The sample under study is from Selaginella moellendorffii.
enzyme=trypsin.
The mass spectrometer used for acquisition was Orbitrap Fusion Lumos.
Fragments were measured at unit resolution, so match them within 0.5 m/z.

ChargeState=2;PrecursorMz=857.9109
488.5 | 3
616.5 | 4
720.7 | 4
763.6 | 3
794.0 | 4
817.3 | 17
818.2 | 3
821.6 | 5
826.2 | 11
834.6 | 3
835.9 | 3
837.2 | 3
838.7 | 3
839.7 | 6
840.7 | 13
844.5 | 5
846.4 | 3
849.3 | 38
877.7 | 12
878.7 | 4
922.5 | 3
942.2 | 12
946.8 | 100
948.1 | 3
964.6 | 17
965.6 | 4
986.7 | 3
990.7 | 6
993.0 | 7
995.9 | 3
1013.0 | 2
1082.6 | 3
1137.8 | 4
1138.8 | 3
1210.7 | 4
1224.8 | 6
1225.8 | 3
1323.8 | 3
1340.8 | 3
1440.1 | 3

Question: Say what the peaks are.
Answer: 488.5 [y4], 616.5 [y6], 763.6 [y7], 877.7 [y8], 990.7 [y9], 1137.8 [y10], 1224.8 [y11], 720.7 [y13(2+)], 838.7 [b7], 1340.8 [b12], 821.6 [b7-NH3], 1082.6 [b9-NH3], 1210.7 [b11-NH3], 1323.8 [b12-NH3], 849.3 [precursor-H2O(2+)], 878.7 [y8 M+1], 1138.8 [y10 M+1], 1225.8 [y11 M+1]

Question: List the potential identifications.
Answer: QFSQSM[+15.9949]INM[+15.9949]GAIEVK
Assignment confidence: 99%